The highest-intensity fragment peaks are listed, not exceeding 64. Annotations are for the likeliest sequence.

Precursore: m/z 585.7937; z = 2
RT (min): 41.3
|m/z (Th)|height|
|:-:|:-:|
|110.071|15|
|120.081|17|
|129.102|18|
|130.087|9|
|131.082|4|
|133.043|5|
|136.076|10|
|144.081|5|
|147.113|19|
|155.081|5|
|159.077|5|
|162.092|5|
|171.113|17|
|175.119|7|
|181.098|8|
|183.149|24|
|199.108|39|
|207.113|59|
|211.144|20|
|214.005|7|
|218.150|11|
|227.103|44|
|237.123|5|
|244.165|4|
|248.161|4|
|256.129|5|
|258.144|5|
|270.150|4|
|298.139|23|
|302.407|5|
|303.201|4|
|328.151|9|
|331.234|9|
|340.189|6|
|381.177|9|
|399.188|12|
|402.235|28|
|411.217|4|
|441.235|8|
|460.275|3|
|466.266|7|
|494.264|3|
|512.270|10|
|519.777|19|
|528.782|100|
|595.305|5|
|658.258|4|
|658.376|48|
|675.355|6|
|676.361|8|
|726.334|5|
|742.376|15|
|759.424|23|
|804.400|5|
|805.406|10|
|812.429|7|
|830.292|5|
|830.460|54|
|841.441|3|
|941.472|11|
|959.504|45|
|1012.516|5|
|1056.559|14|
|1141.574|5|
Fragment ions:
147.113	y1 +K
303.201	y3 +GV
466.266	y4 +Y
595.305	y5 +E
742.376	y6 +F
841.441	y7 +V
1012.516	y9 +GN
159.077	b2 +TG
129.102	y1-H2O
130.087	y1-NH3
131.082	a2
120.081	Imm-F
136.076	Imm-Y
ID: TGGNVFEYGVK (confidence 90%)
Mods: none
Molecular formula: C53H79N13O17
Monoisotopic mass: 1169.5717 Da
Precursor mass error: +1.0 ppm
Cleavages seen: 7 of 10
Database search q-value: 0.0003
Protein: Complement factor H (CFH, P08603)
Organism: Homo sapiens
Peptide ends: one end was not made by the enzyme

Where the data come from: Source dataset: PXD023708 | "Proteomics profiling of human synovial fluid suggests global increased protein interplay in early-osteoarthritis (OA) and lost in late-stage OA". Sampled organism(s): Homo sapiens. Sample details: material: synovial fluid; clinical group: knee osteoarthritis. The proteins had been digested by trypsin. Run on Q Exactive HF-X, fragmented with HCD.